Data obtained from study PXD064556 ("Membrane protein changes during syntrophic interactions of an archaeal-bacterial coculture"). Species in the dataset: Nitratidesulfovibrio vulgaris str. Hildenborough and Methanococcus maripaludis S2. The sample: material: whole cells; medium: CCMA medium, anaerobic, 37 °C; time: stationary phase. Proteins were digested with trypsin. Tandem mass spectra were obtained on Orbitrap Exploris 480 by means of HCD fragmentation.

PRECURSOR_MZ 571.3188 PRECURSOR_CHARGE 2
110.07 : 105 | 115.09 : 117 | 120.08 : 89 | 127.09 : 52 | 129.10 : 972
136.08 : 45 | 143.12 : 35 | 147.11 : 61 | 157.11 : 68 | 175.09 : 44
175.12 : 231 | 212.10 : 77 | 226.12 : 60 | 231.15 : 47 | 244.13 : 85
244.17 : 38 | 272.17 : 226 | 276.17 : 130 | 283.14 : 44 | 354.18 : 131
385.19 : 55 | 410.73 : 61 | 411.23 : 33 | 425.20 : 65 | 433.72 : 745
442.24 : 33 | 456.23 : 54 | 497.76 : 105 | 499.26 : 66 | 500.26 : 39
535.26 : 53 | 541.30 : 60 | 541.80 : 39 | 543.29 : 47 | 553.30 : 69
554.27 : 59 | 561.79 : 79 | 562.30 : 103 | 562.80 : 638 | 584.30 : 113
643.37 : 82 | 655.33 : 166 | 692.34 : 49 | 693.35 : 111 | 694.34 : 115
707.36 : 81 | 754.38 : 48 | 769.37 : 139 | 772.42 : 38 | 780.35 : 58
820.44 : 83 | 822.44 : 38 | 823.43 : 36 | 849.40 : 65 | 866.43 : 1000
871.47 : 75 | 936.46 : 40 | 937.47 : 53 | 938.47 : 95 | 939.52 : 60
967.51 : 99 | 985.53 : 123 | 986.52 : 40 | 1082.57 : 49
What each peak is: 175.12: y1 +R, 643.37: y5, 772.42: y6 +E, 871.47: y7 +V, 985.53: y8 +N, 499.26: b4, 707.36: b6 +AH, 354.18: b6(2+), 820.44: b7 +L, 410.73: b7(2+), 967.51: b8 +F, 157.11: y1-H2O, 939.52: a8, 562.30: parent-H2O(2+), 562.80: parent-NH3(2+), 110.07: Imm-H, 120.08: Imm-F
Candidate peptides:
1. RNVEAHLFR, high
Bond coverage: 7 of 8 | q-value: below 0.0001 | Protein: Uncharacterized protein (DVU_1604, Q72BN1) | Observed mass: 1140.623 Da